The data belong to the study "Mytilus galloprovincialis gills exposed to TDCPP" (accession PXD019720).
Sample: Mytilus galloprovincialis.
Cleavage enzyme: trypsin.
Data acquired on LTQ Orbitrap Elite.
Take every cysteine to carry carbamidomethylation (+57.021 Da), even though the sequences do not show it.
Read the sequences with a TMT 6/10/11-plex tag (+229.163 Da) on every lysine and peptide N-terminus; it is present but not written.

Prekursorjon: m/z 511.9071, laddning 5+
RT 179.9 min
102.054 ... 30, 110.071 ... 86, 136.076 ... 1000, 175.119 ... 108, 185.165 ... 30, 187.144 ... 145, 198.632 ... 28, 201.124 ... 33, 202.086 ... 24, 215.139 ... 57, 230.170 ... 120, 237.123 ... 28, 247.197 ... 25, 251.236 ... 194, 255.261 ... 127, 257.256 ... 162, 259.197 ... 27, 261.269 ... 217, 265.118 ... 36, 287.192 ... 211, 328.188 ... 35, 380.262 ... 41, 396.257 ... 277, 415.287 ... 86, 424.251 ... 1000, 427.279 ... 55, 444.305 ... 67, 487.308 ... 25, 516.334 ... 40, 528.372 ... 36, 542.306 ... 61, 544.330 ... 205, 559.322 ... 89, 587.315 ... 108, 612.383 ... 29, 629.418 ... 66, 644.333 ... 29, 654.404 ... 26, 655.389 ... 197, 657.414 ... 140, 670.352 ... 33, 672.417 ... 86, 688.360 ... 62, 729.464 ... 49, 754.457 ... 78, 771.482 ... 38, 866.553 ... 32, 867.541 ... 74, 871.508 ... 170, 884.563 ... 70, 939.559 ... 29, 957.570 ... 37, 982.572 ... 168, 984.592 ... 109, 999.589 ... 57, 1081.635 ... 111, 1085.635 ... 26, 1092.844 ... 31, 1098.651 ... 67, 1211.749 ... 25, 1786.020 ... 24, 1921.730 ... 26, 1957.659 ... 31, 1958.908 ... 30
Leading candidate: GHYTIGKEIVDLVLDRIR
Assignment confidence: weak
Other contenders: GHYTIGKEIVDLVLDRLR (weak)
Leucine and isoleucine cannot be told apart here.
Neutral mass: 2554.499 Da
Fragment assignments (best match): {"y1": 175.119, "y3": 444.305, "y5": 672.417, "y6": 771.482, "y7": 884.563, "y8": 999.589, "y9": 1098.651, "y10": 1211.749, "b1": 287.192, "b2": 424.251, "b3": 587.315, "b4": 688.360, "y3-NH3": 427.279, "y4-NH3": 542.306, "y5-H2O": 654.404, "y5-NH3": 655.389, "y6-NH3": 754.457, "y7-H2O": 866.553, "y7-NH3": 867.541, "y8-NH3": 982.572, "y9-NH3": 1081.635, "b4-H2O": 670.352, "a1": 259.197, "a2": 396.257, "TI-CO internal": 187.144, "TI internal": 215.139, "YT-CO internal": 237.123, "YT internal": 265.118, "IVD internal": 328.188, "GK internal": 415.287, "KE internal": 487.308, "IGK internal": 528.372, "GKE internal": 544.330, "TIGK internal": 629.418, "IGKE internal": 657.414, "immonium E": 102.054, "immonium H": 110.071, "immonium Y": 136.076, "tag ion": 230.170}